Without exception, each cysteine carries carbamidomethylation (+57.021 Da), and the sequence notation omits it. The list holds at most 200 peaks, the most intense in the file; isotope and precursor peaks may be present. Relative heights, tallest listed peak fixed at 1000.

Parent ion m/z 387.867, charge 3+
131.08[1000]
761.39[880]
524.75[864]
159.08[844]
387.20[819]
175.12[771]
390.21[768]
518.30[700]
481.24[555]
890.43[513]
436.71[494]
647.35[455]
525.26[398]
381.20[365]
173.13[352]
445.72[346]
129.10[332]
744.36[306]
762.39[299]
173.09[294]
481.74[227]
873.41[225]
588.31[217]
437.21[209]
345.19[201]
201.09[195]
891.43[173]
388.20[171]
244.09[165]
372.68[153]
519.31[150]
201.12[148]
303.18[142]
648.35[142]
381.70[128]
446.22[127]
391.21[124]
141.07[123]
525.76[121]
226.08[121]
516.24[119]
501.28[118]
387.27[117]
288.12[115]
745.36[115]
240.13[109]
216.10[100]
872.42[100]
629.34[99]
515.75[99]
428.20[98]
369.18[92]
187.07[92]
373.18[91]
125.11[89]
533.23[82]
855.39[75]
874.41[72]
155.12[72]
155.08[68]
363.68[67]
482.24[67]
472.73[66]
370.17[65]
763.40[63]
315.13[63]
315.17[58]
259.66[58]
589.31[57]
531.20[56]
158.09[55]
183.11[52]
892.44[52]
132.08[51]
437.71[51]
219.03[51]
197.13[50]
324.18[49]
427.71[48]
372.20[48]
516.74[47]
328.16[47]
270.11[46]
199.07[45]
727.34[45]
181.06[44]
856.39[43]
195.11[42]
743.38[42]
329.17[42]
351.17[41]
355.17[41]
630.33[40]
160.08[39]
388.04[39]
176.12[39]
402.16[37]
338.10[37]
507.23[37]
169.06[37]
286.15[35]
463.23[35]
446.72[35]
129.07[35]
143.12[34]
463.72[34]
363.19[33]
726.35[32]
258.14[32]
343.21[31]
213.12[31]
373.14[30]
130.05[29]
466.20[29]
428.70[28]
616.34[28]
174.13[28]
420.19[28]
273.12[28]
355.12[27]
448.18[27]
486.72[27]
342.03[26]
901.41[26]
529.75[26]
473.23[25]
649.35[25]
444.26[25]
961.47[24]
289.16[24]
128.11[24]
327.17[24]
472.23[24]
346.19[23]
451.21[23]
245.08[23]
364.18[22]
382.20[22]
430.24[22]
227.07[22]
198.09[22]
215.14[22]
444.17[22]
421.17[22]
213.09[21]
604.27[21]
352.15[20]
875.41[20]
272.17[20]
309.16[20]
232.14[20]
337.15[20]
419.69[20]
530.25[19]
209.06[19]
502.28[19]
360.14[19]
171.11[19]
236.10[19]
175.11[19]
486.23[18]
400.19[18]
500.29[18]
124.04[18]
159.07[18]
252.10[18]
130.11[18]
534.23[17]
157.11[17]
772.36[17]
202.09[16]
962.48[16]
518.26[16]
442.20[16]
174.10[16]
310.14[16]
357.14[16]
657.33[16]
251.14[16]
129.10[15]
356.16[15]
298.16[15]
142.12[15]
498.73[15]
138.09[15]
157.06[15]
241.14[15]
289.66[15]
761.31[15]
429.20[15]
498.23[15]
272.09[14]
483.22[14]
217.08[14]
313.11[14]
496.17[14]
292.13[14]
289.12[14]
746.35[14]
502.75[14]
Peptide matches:
* LSAENEKSQR | 99%
Modified residues: none; Calculated mass: 1160.5786 Da; From protein: Non-muscle myosin II heavy chain (Q8SWQ7); Measured neutral mass: 1160.579 Da; Order not fixed by the main ion series: none
Fragment ions: 131.08: int(SA-CO), 761.39: y6, 524.75: y9++, 159.08: int(SA), 175.12: y1, 390.21: y3, 518.30: y4, 481.24: y8++, 890.43: y7, 436.71: y7-H2O++, 647.35: y5, 525.26: y9++ iso1, 381.20: y6++, 173.13: a2, 445.72: y7++, 744.36: y6-NH3, 762.39: y6 iso1, 173.09: int(AE-CO), 481.74: y8++ iso1, 873.41: y7-NH3, 437.21: y7-H2O++ iso1, 201.09: int(AE), 891.43: y7 iso1, 244.09: int(EN), 372.68: y6-NH3++, 519.31: y4 iso1, 201.12: b2, 303.18: y2, 648.35: y5 iso1, 381.70: y6++ iso1, 446.22: y7++ iso1, 391.21: y3 iso1, 141.07: int(SA-H2O), 525.76: y9++ iso2, 226.08: int(EN-H2O), 516.24: y9-NH3++, 501.28: y4-NH3, 288.12: int(SAE), 745.36: y6-NH3 iso1, 240.13: int(EK-H2O), 216.10: int(SQ), 872.42: y7-H2O, 629.34: y5-H2O, 515.75: y9-H2O++, 373.18: y6-NH3++ iso1, 874.41: y7-NH3 iso1, 482.24: y8++ iso2, 472.73: y8-NH3++, 763.40: y6 iso2, 315.13: int(AEN), 315.17: y5-H2O++, 259.66: y4++, 158.09: y1-NH3, 183.11: b2-H2O, 892.44: y7 iso2, 132.08: int(SA-CO) iso1, 437.71: y7-H2O++ iso2, 324.18: y5++, 372.20: y3-H2O, 516.74: y9-NH3++ iso1, 270.11: int(SAE-H2O), 743.38: y6-H2O, 160.08: int(SA) iso1, 176.12: y1 iso1, 402.16: int(SAEN), 286.15: y2-NH3, 446.72: y7++ iso2, 258.14: int(EK), 373.14: int(ENE), 174.13: a2 iso1, 355.12: int(ENE-H2O), 473.23: y8-NH3++ iso1, 649.35: y5 iso2, 961.47: y8, 472.23: y8-H2O++, 382.20: y6++ iso2, 198.09: int(SQ-H2O), 444.17: int(AENE), 875.41: y7-NH3 iso2, 502.28: y4-NH3 iso1, 500.29: y4-H2O, 157.11: y1-H2O, 202.09: int(AE) iso1, 962.48: y8 iso1, 174.10: int(AE-CO) iso1, 251.14: y4-NH3++, 241.14: int(EK-H2O) iso1, 289.12: int(SAE) iso1

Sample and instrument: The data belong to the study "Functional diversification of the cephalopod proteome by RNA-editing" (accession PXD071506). Species in the dataset: Homo sapiens and Doryteuthis pealeii. Protease used: trypsin. Mass spectrometer: Orbitrap Exploris 480. Fragmentation method: HCD.